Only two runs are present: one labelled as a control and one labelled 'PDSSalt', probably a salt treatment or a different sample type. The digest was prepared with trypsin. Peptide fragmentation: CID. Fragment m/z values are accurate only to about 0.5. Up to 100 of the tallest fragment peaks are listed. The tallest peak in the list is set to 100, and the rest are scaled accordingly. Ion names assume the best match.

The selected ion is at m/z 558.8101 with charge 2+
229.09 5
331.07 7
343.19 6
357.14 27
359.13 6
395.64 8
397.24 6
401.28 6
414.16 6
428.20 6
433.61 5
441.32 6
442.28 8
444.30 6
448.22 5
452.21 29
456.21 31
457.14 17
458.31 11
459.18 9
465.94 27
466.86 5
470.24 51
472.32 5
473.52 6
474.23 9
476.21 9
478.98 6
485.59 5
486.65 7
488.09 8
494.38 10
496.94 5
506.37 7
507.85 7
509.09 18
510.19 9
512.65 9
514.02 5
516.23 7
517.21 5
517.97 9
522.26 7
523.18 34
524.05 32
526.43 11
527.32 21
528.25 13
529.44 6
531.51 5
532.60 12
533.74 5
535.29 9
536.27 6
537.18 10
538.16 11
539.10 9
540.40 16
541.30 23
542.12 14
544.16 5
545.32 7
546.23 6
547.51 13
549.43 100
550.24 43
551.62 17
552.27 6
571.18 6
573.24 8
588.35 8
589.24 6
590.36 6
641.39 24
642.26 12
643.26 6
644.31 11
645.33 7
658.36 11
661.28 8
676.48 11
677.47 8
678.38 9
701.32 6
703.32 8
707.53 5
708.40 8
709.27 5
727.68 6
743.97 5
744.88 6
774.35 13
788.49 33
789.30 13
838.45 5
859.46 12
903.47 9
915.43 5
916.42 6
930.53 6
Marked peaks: y2-NH3+ (229.09), y4+ (456.21), y9++ (465.94), b5+ (476.21), y5+ (527.32), parent-H2O++ (549.43), b6-NH3+ (573.24), y6+ (641.39), y6+ isotope (642.26), b7-NH3+ (644.31), b7+ (661.28), y7+ (788.49), y7+ isotope (789.30), y8+ (859.46), y9+ (930.53)
Possible sequences:
* VSAAFNAPLAR	firm
Modified residues: none | Theoretical neutral mass: 1115.6087 Da | Explained intensity: 27% | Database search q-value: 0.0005 | Order not fixed by the main ion series: V1-S2, P8-R11